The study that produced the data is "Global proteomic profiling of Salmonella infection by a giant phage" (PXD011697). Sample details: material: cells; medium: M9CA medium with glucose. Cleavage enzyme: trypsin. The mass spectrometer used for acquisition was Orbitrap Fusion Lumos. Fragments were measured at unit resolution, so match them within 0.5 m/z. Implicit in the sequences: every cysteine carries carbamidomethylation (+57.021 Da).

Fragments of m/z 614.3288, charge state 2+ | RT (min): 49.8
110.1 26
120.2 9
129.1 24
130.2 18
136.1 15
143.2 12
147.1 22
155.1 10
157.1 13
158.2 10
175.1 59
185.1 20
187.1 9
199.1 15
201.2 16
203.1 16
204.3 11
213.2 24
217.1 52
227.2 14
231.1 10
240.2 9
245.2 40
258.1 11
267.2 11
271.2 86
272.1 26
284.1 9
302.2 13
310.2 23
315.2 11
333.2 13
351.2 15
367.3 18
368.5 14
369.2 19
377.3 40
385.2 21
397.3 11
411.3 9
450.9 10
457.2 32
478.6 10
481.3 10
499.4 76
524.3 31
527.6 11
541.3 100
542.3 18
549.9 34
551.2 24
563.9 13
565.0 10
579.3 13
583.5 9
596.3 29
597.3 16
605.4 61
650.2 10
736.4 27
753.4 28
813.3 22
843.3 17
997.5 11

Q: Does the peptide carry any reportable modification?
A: None to report.

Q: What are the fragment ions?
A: 175.1 -> y(1), 541.3 -> y(4), 753.4 -> y(6), 377.3 -> y(6)²⁺, 450.9 -> y(7)²⁺, 997.5 -> y(8), 499.4 -> y(8)²⁺, 549.9 -> y(9)²⁺, 231.1 -> b(2), 157.1 -> y(1)-H2O, 524.3 -> y(4)-NH3, 736.4 -> y(6)-NH3, 213.2 -> b(2)-H2O, 310.2 -> b(3)-H2O, 457.2 -> b(4)-H2O, 203.1 -> a(2), 605.4 -> prec-H2O²⁺, 120.2 -> immonium F, 542.3 -> y(4) 13C

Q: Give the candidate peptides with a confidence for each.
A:
1) ETPFPDPIRR - 0.99

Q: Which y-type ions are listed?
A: y1, y4, y6, y7, y8 and y9.

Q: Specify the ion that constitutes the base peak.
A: m/z 541.3 is due to y(4), that is, the last 4 residues (PIRR), charge 1+.

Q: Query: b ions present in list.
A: b2.

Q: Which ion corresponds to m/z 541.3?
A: What appears at m/z 541.3 is y(4), namely the last 4 residues (PIRR), charge 1+.